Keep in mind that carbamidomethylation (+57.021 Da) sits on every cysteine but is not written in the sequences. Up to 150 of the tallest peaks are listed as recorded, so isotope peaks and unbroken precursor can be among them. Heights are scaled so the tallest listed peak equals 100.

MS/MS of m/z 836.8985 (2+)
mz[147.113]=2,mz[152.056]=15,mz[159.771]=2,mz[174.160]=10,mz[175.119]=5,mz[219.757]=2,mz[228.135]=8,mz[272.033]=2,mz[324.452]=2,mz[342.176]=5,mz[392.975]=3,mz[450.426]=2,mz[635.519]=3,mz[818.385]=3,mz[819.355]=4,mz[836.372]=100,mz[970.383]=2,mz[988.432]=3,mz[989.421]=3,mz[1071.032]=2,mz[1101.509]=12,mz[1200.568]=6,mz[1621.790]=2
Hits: {"LNNMVLFDQ[Deamidated]ATYDK": 0.80}
Fragment annotation: 1101.509 [y9] | 228.135 [b2] | 1200.568 [y10] | 342.176 [b3] | 988.432 [y8] | 147.113 [y1]

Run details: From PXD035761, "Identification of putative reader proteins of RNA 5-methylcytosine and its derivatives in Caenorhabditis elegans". Sampled organism(s): Caenorhabditis elegans. Sample conditions: material: whole worm lysate, RNA bait pulldown; time: gravid adult; medium: NGM plates with E. coli HB101. Cleavage enzyme: trypsin. Instrument for these spectra: Q Exactive. Fragments with a clear isotope pattern were recalculated as singly charged ions.